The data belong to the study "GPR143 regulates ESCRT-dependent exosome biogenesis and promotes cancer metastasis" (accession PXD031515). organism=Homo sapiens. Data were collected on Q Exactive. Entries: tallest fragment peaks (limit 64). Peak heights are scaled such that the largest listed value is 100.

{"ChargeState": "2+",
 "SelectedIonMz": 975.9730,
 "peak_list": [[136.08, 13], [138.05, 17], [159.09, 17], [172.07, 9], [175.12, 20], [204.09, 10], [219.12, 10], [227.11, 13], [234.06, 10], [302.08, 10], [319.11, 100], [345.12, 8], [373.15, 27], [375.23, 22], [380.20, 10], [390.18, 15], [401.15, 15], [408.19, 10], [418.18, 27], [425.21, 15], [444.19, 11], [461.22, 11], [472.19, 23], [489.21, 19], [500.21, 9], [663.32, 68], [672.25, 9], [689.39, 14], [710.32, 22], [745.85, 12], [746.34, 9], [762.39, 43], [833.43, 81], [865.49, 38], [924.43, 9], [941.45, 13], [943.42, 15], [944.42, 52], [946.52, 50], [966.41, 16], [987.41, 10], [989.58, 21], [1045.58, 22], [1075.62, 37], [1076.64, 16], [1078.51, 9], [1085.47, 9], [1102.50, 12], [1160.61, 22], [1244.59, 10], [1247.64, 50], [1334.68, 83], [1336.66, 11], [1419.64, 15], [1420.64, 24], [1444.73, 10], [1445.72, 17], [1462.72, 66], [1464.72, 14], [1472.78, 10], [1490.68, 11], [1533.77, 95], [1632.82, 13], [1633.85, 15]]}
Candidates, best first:
1) GNM(ox)VAQSSDVIAVC(cam)QSLR (confidence 99%)
Modifications: oxidation on M3 and carbamidomethylation on C14 | Molecular formula: C78H135N25O29S2 | Monoisotopic mass: 1949.9299 Da | Precursor mass error: +0.8 ppm | Bond coverage: 14 of 17 | Protein's organism: Homo sapiens | Observed mass: 1949.931 Da
Labelled peaks:
b(2)	172.07
y(1)	175.12
b(3)-NH3	302.08
b(3)	319.11
y(3)	375.23
a(4)	390.18
b(4)-NH3	401.15
b(4)	418.18
b(5)-CH4SO	425.21
a(5)	461.22
b(5)-NH3	472.19
b(5)	489.21
y(5)	663.32
y(6)	762.39
y(7)	833.43
y(8)	946.52
b(10)-H2O	987.41
y(9)	1045.58
y(10)	1160.61
y(11)	1247.64
y(12)	1334.68
y(13)-H2O	1444.73
y(13)-NH3	1445.72
y(13)	1462.72
y(14)	1533.77
y(15)	1632.82
y(15) isotope	1633.85